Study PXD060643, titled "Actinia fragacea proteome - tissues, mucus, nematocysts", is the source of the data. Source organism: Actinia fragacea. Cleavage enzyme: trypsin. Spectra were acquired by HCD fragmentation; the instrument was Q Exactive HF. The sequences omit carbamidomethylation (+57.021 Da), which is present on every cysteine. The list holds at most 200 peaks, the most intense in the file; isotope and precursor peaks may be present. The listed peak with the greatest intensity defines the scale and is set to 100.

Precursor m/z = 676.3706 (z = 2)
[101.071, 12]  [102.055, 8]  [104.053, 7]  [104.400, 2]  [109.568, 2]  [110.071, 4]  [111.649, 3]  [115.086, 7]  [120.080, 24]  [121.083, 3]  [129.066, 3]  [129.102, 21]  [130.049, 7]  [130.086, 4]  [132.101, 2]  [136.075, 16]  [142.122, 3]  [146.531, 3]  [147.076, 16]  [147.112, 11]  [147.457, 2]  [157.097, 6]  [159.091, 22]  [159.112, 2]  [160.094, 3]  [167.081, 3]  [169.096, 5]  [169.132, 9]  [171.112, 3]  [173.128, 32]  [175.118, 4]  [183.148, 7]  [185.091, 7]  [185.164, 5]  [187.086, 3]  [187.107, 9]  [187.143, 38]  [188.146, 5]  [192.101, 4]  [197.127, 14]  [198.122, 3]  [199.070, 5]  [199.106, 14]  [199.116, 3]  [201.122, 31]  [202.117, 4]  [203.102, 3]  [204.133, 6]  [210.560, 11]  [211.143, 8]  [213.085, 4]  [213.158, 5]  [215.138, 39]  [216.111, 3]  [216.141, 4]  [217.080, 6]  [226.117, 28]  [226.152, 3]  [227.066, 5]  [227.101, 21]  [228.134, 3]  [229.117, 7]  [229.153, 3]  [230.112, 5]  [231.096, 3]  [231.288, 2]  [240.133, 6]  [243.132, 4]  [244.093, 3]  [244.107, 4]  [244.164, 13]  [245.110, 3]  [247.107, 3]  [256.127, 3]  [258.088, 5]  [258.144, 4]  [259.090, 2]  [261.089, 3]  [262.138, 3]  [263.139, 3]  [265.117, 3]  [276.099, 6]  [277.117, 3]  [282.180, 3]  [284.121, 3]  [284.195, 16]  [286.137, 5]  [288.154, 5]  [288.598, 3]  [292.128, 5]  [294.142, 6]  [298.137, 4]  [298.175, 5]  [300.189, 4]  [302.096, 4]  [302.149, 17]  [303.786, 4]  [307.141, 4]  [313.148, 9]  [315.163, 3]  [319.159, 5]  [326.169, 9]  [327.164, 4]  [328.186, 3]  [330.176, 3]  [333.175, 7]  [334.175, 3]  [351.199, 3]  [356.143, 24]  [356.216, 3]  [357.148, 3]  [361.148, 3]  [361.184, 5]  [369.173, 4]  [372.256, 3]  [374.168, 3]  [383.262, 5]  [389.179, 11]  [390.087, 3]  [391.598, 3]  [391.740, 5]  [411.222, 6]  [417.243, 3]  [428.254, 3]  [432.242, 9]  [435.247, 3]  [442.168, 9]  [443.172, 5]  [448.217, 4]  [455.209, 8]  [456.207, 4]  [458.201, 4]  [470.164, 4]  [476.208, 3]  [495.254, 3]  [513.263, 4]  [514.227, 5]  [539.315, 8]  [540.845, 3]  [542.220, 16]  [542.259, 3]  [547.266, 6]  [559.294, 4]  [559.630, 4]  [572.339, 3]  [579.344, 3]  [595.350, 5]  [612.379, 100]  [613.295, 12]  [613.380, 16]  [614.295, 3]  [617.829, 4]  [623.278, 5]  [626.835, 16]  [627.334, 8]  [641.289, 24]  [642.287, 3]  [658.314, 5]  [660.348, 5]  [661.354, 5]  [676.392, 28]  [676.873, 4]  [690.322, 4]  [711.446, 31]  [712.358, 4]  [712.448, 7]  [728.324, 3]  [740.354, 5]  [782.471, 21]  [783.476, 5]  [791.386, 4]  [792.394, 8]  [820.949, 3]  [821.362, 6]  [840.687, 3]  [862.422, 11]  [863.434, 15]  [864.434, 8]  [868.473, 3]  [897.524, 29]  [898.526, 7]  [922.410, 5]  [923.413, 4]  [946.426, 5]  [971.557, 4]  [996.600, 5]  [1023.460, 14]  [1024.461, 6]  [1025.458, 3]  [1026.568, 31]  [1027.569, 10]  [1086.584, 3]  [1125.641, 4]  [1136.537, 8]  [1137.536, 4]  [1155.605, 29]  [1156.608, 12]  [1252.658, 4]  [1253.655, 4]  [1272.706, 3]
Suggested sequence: VPEEWVPIINR (prob. 99%)
Modified residues: none | Intensity explained: 32% | Cleavages seen: 7 of 10 | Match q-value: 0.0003 | Source protein: Large proline-rich protein BAG6 (LOC116291962, A0A6P8HQV2) | Cleavage: one end was not made by the enzyme | Stretches of unproven order: P7-N10
Annotation: y(1) at 175.118, y(5) at 612.379, y(6) at 711.446, y(7) at 897.524, y(8) at 1026.568, y(9) at 1155.605, y(10) at 1252.658, y(10) 2+ at 626.835, b(2) at 197.127, b(3) at 326.169, b(4) at 455.209, b(5) at 641.289, b(6) at 740.354, y(5)-NH3 at 595.350, y(10)-H2O 2+ at 617.829, b(5)-H2O at 623.278, a(2) at 169.132, a(3) at 298.175, a(5) at 613.295, a(6) at 712.358, int(PEE) at 356.143, int(PEEW) at 542.220, immonium E at 102.055, immonium W at 159.091, immonium W M+1 at 160.094, int(PEE) M+1 at 357.148, y(5) M+1 at 613.380, a(5) M+1 at 614.295, y(10) 2+ M+1 at 627.334, b(5) M+1 at 642.287, y(6) M+1 at 712.448, y(7) M+1 at 898.526, y(8) M+1 at 1027.569, y(9) M+1 at 1156.608, y(10) M+1 at 1253.655